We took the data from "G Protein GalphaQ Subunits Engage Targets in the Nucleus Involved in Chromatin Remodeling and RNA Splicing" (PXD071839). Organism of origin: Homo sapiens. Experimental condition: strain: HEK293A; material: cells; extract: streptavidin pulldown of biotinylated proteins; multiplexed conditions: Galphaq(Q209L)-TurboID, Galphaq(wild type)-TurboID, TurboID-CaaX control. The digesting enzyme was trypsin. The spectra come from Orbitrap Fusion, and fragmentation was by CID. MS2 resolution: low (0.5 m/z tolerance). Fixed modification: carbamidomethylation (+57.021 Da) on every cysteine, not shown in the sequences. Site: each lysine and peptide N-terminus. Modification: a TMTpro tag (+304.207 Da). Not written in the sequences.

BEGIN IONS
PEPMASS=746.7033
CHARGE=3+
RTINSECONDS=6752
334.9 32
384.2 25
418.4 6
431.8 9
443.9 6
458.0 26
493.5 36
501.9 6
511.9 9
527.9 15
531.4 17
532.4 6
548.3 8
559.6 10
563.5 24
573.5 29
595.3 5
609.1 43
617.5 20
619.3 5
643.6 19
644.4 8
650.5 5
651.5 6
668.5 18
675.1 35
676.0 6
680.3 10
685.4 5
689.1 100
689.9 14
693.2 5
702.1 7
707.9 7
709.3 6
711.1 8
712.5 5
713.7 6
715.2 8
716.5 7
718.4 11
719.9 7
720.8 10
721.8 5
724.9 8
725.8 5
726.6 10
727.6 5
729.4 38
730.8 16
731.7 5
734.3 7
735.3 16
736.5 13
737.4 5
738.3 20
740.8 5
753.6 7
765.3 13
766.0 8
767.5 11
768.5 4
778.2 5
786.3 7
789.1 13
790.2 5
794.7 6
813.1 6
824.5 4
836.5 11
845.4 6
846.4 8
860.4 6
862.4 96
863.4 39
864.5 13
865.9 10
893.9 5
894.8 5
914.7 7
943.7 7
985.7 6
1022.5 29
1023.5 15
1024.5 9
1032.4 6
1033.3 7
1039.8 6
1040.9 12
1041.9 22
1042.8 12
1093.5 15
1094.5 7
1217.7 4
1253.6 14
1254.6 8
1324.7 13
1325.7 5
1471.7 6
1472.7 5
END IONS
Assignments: 548.3 -> y6, 765.3 -> y8, 862.4 -> y9, 431.8 -> y9²⁺, 1022.5 -> y10, 511.9 -> y10²⁺, 1093.5 -> y11, 1253.6 -> y12, 1324.7 -> y13, 1471.7 -> y14, 418.4 -> b1, 531.4 -> b2, 668.5 -> b3, 334.9 -> b3²⁺, 767.5 -> b4, 384.2 -> b4²⁺, 914.7 -> b5, 458.0 -> b5²⁺, 985.7 -> b6, 493.5 -> b6²⁺, 573.5 -> b7²⁺, 609.1 -> b8²⁺, 689.1 -> b9²⁺, 650.5 -> b3-H2O, 532.4 -> b2 M+1, 768.5 -> b4 M+1, 863.4 -> y9 M+1, 1023.5 -> y10 M+1, 1094.5 -> y11 M+1, 1254.6 -> y12 M+1, 1325.7 -> y13 M+1, 1472.7 -> y14 M+1
Assignment: LLHVFACACPGCSTGGAR
Chance of being right: 0.99
Modifications: only the fixed ones
Elemental formula: C88[13C]7H153N27[15N]2O27S3
Precursor mass error: +2.3 ppm
Matched intensity: 50%
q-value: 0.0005
Protein's organism: Homo sapiens
Observed mass: 2237.088 Da
Residues whose order the peaks leave open: G11-C12, S13-R18